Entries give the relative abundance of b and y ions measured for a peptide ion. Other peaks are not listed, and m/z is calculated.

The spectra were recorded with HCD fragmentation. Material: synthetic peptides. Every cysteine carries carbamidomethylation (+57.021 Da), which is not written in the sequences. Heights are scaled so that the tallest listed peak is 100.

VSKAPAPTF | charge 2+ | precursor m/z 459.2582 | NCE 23
m/z: 166.086; y: 72; id: y1
m/z: 187.108; y: 32; id: b2
m/z: 267.134; y: 17; id: y2
m/z: 315.203; y: 6; id: b3
m/z: 326.195; y: 39; id: b7++
m/z: 364.187; y: 68; id: y3
m/z: 376.719; y: 60; id: b8++
m/z: 386.240; y: 19; id: b4
m/z: 409.724; y: 2; id: y8++
m/z: 435.224; y: 7; id: y4
m/z: 483.293; y: 5; id: b5
m/z: 532.277; y: 17; id: y5
m/z: 554.330; y: 75; id: b6
m/z: 603.314; y: 12; id: y6
m/z: 651.382; y: 12; id: b7
m/z: 731.409; y: 58; id: y7
m/z: 752.430; y: 68; id: b8
m/z: 818.441; y: 100; id: y8

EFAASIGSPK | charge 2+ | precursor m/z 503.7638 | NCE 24
m/z: 147.113; y: 22; id: y1
m/z: 244.166; y: 34; id: y2
m/z: 277.118; y: 23; id: b2
m/z: 330.190; y: 5; id: y7++
m/z: 331.198; y: 13; id: y3
m/z: 348.155; y: 12; id: b3
m/z: 365.708; y: 6; id: y8++
m/z: 388.219; y: 55; id: y4
m/z: 419.193; y: 5; id: b4
m/z: 439.243; y: 10; id: y9++
m/z: 501.303; y: 32; id: y5
m/z: 588.335; y: 100; id: y6
m/z: 659.372; y: 63; id: y7
m/z: 730.409; y: 69; id: y8
m/z: 877.478; y: 5; id: y9

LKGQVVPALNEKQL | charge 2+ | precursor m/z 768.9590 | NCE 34
m/z: 132.102; y: 4; id: y1
m/z: 242.186; y: 49; id: b2
m/z: 260.160; y: 25; id: y2
m/z: 299.208; y: 14; id: b3
m/z: 361.732; y: 1; id: b7++
m/z: 388.255; y: 38; id: y3
m/z: 427.266; y: 18; id: b4
m/z: 456.761; y: 1; id: y8++
m/z: 510.814; y: 1; id: b10++
m/z: 517.298; y: 10; id: y4
m/z: 526.335; y: 39; id: b5
m/z: 625.403; y: 63; id: b6
m/z: 631.341; y: 20; id: y5
m/z: 703.412; y: 6; id: b13++
m/z: 712.417; y: 4; id: y13++
m/z: 722.456; y: 3; id: b7
m/z: 744.425; y: 12; id: y6
m/z: 793.493; y: 16; id: b8
m/z: 815.462; y: 5; id: y7
m/z: 906.577; y: 14; id: b9
m/z: 912.515; y: 100; id: y8
m/z: 1011.583; y: 21; id: y9
m/z: 1020.620; y: 7; id: b10
m/z: 1110.652; y: 5; id: y10
m/z: 1149.663; y: 12; id: b11
m/z: 1277.758; y: 6; id: b12
m/z: 1295.732; y: 16; id: y12

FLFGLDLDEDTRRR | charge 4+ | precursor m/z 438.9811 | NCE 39
m/z: 175.119; y: 100; id: y1
m/z: 196.794; y: 4; id: y4+++
m/z: 244.164; y: 2; id: y3++
m/z: 261.160; y: 36; id: b2
m/z: 278.151; y: 2; id: y6+++
m/z: 294.688; y: 59; id: y4++
m/z: 316.493; y: 1; id: y7+++
m/z: 331.220; y: 4; id: y2
m/z: 352.202; y: 13; id: y5++
m/z: 354.188; y: 2; id: y8+++
m/z: 416.723; y: 41; id: y6++
m/z: 474.236; y: 28; id: y7++
m/z: 530.778; y: 22; id: y8++
m/z: 588.292; y: 18; id: y9++
m/z: 644.834; y: 5; id: y10++
m/z: 673.345; y: 15; id: y11++
m/z: 746.879; y: 1; id: y12++

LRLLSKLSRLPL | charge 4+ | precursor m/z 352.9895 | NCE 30
m/z: 132.102; y: 3; id: y1
m/z: 229.155; y: 8; id: y2
m/z: 270.192; y: 14; id: b2
m/z: 356.573; y: 100; id: b9+++
m/z: 383.277; y: 14; id: b3
m/z: 394.268; y: 6; id: b10+++
m/z: 412.789; y: 4; id: b7++
m/z: 457.295; y: 5; id: y8++
m/z: 496.361; y: 7; id: b4
m/z: 534.356; y: 25; id: b9++
m/z: 583.393; y: 12; id: b5
m/z: 585.372; y: 15; id: y5
m/z: 698.456; y: 16; id: y6
m/z: 711.488; y: 4; id: b6

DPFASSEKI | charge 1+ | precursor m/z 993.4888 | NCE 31
m/z: 213.087; y: 13; id: b2
m/z: 260.197; y: 22; id: y2
m/z: 360.155; y: 49; id: b3
m/z: 389.239; y: 3; id: y3
m/z: 431.193; y: 42; id: b4
m/z: 476.271; y: 17; id: y4
m/z: 518.225; y: 29; id: b5
m/z: 563.304; y: 28; id: y5
m/z: 605.257; y: 8; id: b6
m/z: 634.341; y: 21; id: y6
m/z: 734.299; y: 15; id: b7
m/z: 781.409; y: 8; id: y7
m/z: 862.394; y: 6; id: b8
m/z: 878.462; y: 100; id: y8

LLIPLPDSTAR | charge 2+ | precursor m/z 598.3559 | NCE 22
m/z: 175.119; y: 1; id: y1
m/z: 227.175; y: 49; id: b2
m/z: 323.661; y: 1; id: y6++
m/z: 340.259; y: 25; id: b3
m/z: 380.203; y: 1; id: y7++
m/z: 428.730; y: 52; id: y8++
m/z: 434.236; y: 1; id: y4
m/z: 437.312; y: 1; id: b4
m/z: 485.272; y: 33; id: y9++
m/z: 550.396; y: 2; id: b5
m/z: 646.315; y: 12; id: y6
m/z: 759.400; y: 1; id: y7
m/z: 856.452; y: 100; id: y8
m/z: 969.536; y: 6; id: y9

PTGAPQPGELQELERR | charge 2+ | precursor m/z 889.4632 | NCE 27
m/z: 175.119; y: 88; id: y1
m/z: 199.108; y: 9; id: b2
m/z: 256.129; y: 28; id: b3
m/z: 327.166; y: 65; id: b4
m/z: 331.220; y: 92; id: y2
m/z: 424.219; y: 7; id: b5
m/z: 552.278; y: 44; id: b6
m/z: 573.347; y: 34; id: y4
m/z: 613.828; y: 23; id: y10++
m/z: 726.384; y: 100; id: y12++
m/z: 761.902; y: 27; id: y13++
m/z: 790.413; y: 45; id: y14++
m/z: 802.407; y: 6; id: b15++
m/z: 835.394; y: 20; id: b9
m/z: 840.937; y: 27; id: y15++
m/z: 943.532; y: 27; id: y7
m/z: 1205.580; y: 15; id: b12
m/z: 1226.649; y: 39; id: y10
m/z: 1447.706; y: 29; id: b14
m/z: 1451.760; y: 19; id: y12
m/z: 1603.807; y: 34; id: b15

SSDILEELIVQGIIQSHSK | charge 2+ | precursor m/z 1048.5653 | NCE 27
m/z: 290.098; y: 20; id: b3
m/z: 371.204; y: 5; id: y3
m/z: 403.182; y: 21; id: b4
m/z: 458.236; y: 18; id: y4
m/z: 516.266; y: 17; id: b5
m/z: 586.294; y: 20; id: y5
m/z: 645.309; y: 7; id: b6
m/z: 699.378; y: 29; id: y6
m/z: 774.352; y: 31; id: b7
m/z: 790.936; y: 7; id: y14++
m/z: 847.478; y: 16; id: y15++
m/z: 869.484; y: 72; id: y8
m/z: 887.436; y: 63; id: b8
m/z: 997.543; y: 60; id: y9
m/z: 1000.520; y: 41; id: b9
m/z: 1096.611; y: 100; id: y10
m/z: 1099.588; y: 26; id: b10
m/z: 1209.695; y: 69; id: y11
m/z: 1284.668; y: 7; id: b12
m/z: 1322.779; y: 38; id: y12
m/z: 1451.822; y: 10; id: y13
m/z: 1580.864; y: 32; id: y14

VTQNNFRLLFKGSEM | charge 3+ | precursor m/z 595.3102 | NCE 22
m/z: 150.058; y: 7; id: y1
m/z: 201.123; y: 31; id: b2
m/z: 329.182; y: 2; id: b3
m/z: 430.722; y: 3; id: b7++
m/z: 443.225; y: 1; id: b4
m/z: 487.264; y: 4; id: b8++
m/z: 540.797; y: 5; id: y9++
m/z: 543.806; y: 5; id: b9++
m/z: 614.331; y: 6; id: y10++
m/z: 671.353; y: 6; id: y11++
m/z: 698.318; y: 9; id: y6
m/z: 728.374; y: 32; id: y12++
m/z: 792.404; y: 100; id: y13++
m/z: 811.402; y: 3; id: y7
m/z: 817.936; y: 7; id: b14++
m/z: 842.927; y: 58; id: y14++
m/z: 924.486; y: 2; id: y8
m/z: 973.521; y: 1; id: b8

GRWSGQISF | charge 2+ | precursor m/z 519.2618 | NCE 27
m/z: 166.086; y: 100; id: y1
m/z: 214.130; y: 4; id: b2
m/z: 253.118; y: 78; id: y2
m/z: 336.664; y: 10; id: b6++
m/z: 366.202; y: 2; id: y3
m/z: 393.206; y: 8; id: b7++
m/z: 436.722; y: 26; id: b8++
m/z: 544.263; y: 3; id: b5
m/z: 551.282; y: 9; id: y5
m/z: 672.321; y: 65; id: b6
m/z: 785.405; y: 87; id: b7
m/z: 872.437; y: 55; id: b8